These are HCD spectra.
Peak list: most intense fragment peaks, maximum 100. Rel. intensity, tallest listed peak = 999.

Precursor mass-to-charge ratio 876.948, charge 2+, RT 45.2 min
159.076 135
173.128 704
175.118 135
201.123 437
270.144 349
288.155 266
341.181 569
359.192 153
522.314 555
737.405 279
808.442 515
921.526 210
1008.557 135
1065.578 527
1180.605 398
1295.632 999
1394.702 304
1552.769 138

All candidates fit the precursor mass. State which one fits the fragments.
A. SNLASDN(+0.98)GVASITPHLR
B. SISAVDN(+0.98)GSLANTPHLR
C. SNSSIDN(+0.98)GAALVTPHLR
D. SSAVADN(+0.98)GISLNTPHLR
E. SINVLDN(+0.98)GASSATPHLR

(B)
In terms of matched b and y ions, the counts are 2 for A, 14 for B, 2 for C, 3 for D and 4 for E.

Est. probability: 0.99
Fragment matches: {"int SA": 159.076, "a2": 173.128, "y1": 175.118, "b2": 201.123, "b3-H2O": 270.144, "b3": 288.155, "b4-H2O": 341.181, "b4": 359.192, "y4": 522.314, "y6": 737.405, "y7": 808.442, "y8": 921.526, "y9": 1008.557, "y10": 1065.578, "y11": 1180.605, "y12": 1295.632, "y13": 1394.702, "y15": 1552.769}